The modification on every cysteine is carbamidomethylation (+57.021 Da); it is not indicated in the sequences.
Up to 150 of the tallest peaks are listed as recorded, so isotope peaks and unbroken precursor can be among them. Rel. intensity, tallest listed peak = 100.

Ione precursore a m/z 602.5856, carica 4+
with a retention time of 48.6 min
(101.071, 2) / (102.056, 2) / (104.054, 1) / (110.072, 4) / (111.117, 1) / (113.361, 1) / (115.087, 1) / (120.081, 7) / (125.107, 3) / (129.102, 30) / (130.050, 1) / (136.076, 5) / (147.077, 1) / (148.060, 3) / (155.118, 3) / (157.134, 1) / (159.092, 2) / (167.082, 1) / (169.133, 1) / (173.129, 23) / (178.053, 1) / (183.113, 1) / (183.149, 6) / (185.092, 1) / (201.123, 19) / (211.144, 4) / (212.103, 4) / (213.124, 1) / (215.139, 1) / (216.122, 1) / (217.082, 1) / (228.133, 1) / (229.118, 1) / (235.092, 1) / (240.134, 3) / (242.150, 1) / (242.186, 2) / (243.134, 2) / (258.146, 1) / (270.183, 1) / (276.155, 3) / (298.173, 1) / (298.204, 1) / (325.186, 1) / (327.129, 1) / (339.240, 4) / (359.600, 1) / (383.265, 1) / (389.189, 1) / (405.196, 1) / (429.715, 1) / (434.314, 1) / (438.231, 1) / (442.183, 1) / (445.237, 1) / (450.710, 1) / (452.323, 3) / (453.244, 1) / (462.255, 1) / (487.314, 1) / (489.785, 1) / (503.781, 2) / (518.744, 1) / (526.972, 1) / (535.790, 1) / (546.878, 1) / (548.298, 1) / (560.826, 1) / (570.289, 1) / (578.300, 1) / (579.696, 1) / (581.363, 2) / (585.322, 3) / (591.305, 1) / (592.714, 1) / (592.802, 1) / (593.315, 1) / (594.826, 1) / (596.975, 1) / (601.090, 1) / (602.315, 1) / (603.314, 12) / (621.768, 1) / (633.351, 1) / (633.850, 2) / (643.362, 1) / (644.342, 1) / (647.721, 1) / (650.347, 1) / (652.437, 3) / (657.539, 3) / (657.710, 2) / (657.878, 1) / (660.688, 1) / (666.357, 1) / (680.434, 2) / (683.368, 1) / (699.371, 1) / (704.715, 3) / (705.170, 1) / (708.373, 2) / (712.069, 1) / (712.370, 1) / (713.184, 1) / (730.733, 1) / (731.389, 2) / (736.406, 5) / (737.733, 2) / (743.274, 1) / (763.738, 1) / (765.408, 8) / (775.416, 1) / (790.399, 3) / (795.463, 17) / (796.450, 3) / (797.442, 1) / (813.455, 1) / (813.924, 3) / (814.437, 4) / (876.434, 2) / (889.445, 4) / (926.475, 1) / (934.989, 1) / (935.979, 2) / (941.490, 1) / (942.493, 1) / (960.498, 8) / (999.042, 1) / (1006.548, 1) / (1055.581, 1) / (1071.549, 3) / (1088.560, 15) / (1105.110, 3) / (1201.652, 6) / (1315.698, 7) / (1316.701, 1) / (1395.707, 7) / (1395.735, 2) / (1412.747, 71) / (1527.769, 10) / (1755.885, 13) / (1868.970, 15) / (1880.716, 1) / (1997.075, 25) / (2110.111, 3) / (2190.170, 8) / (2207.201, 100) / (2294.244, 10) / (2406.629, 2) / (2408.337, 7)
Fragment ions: 101.071 [imm. Q]; 102.056 [imm. E]; 130.050 [y(1)-H2O]; 148.060 [y(1)]; 167.082 [int. SP-H2O]; 173.129 [a(2)]; 183.113 [b(2)-H2O]; 183.149 [int. PL-CO]; 185.092 [int. SP]; 201.123 [b(2)]; 211.144 [int. PL]; 212.103 [int. PN]; 215.139 [int. LE-CO]; 228.133 [int. NI]; 229.118 [int. EV]; 242.150 [int. IQ]; 242.186 [int. LK]; 243.134 [int. LE]; 258.146 [y(2)-H2O]; 270.183 [b(5)(2+)]; 276.155 [y(2)]; 298.173 [b(3)]; 325.186 [int. PNI]; 327.129 [int. DPN]; 339.240 [int. PLK]; 405.196 [y(3)]; 445.237 [y(7)(2+)]; 452.323 [int. PLKL]; 453.244 [int. PNIQ]; 489.785 [b(9)-NH3(2+)]; 581.363 [int. PLKLE]; 594.826 [b(11)-H2O(2+)]; 652.437 [b(6)]; 666.357 [y(17)(3+)]; 680.434 [int. PLKLEV]; 736.406 [y(19)(3+)]; 765.408 [y(20)(3+)]; 790.399 [y(6)]; 813.924 [y(14)(2+)]; 926.475 [y(16)-NH3(2+)]; 934.989 [y(16)(2+)]; 960.498 [y(8)]; 999.042 [y(17)(2+)]; 1055.581 [y(18)(2+)]; 1071.549 [y(9)-NH3]; 1088.560 [y(9)]; 1201.652 [y(10)]; 1315.698 [y(11)]; 1316.701 [y(11)+i]; 1395.735 [y(12)-NH3]; 1412.747 [y(12)]; 1527.769 [y(13)]; 1755.885 [y(15)]; 1868.970 [y(16)]; 1997.075 [y(17)]; 2190.170 [y(19)-NH3]; 2207.201 [y(19)]; 2294.244 [y(20)]
First choice: LSPLKLEVDPNIQAVRTQEKE 99%
Elemental formula: C105H179N29O35
Theoretical neutral mass: 2406.3118 Da
Bond coverage: 18 of 20
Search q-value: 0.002
Precursor neutral mass: 2406.313 Da
Order not fixed by the main ion series: R16-Q18

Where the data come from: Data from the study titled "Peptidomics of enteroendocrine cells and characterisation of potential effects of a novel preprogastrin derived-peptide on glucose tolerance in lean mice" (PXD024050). Sampled organism(s): Mus musculus. Sample preparation did not include digestion with a protease. Tandem mass spectra were obtained on Q Exactive.